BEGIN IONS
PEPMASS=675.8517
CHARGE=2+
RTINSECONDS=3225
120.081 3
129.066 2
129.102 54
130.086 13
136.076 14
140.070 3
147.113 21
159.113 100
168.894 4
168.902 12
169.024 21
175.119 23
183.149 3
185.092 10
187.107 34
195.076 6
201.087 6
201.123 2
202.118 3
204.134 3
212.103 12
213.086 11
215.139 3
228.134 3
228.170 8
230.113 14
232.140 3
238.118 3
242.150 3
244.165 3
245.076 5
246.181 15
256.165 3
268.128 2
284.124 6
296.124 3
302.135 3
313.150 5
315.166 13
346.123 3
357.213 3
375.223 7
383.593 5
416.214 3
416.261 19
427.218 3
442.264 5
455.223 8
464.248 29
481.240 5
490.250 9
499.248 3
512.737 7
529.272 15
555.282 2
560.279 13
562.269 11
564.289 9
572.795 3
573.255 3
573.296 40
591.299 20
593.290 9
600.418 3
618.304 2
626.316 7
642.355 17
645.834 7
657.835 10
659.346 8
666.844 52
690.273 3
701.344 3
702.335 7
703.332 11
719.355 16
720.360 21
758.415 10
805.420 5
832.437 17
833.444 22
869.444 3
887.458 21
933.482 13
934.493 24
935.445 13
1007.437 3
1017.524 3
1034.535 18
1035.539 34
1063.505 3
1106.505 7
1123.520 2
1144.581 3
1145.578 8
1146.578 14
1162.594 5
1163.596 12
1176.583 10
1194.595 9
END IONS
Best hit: VKVDEVGGEALGR and a sodium ion in place of a proton (+21.982 Da), position not fixed by the fragments
Probability: 90%
Neutral mass: 1349.689 Da
Annotated peaks: 175.119: y1 | 232.140: y2 | 416.261: y4 | 659.346: y7 | 758.415: y8 | 887.458: y9 | 512.737: y10++ | 562.269: y11++ | 626.316: y12++ | 228.170: b2 | 464.248: b4 | 593.290: b5 | 935.445: b9 | 1176.583: b12 | 869.444: y9-H2O | 1007.437: y10-NH3 | 1106.505: y11-NH3 | 666.844: parent-H2O++ | 242.150: int ALG

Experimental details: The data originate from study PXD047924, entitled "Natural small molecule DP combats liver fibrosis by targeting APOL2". The sample is from Homo sapiens. Proteins were cut into peptides with trypsin. Precursors were fragmented using HCD; instrument: Q Exactive.